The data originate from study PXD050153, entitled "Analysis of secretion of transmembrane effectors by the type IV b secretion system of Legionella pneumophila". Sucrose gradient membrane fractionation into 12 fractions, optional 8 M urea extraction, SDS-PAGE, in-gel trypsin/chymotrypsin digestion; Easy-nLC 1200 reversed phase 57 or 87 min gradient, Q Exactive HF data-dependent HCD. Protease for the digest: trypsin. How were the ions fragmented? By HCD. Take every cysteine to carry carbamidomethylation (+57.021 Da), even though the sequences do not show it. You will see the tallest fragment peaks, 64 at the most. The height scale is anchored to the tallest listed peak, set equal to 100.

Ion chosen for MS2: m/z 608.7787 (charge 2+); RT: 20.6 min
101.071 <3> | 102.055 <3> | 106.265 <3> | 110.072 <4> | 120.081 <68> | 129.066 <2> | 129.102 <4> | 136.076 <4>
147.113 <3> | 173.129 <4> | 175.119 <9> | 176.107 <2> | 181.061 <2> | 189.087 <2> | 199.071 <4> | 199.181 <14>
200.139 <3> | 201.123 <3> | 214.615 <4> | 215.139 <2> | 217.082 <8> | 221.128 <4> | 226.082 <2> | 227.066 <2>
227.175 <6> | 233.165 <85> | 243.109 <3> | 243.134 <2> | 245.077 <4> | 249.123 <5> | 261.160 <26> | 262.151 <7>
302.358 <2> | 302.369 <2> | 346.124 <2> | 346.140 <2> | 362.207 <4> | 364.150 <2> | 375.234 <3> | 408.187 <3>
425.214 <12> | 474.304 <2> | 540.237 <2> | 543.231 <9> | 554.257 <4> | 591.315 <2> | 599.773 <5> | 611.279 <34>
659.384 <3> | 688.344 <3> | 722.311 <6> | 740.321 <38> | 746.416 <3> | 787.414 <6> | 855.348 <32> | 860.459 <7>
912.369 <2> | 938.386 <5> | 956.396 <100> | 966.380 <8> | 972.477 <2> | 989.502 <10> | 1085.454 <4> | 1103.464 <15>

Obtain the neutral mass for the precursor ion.
1215.543 Da, from (m/z − 1.00728) × 2.

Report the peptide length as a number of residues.
Peptide length = 10 residues.

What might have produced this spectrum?
LFTDEGEYSR
Conf.: 0.99
Also possible: none found

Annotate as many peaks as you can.
102.055 -> imm E, 120.081 -> imm F, 136.076 -> imm Y, 175.119 -> y1, 189.087 -> int(TD-CO), 199.071 -> int(TD-H2O), 217.082 -> int(TD), 221.128 -> int(FT-CO), 227.066 -> int(DE-H2O), 233.165 -> a2, 245.077 -> int(DE), 249.123 -> int(FT), 261.160 -> b2, 262.151 -> y2, 346.124 -> int(TDE), 346.140 -> int(FTD-H2O), 362.207 -> b3, 364.150 -> int(FTD), 408.187 -> y3-NH3, 425.214 -> y3, 543.231 -> y9-H2O 2+, 554.257 -> y4, 599.773 -> parent-H2O 2+, 611.279 -> y5, 722.311 -> y6-H2O, 740.321 -> y6, 855.348 -> y7, 938.386 -> y8-H2O, 956.396 -> y8, 1085.454 -> y9-H2O, 1103.464 -> y9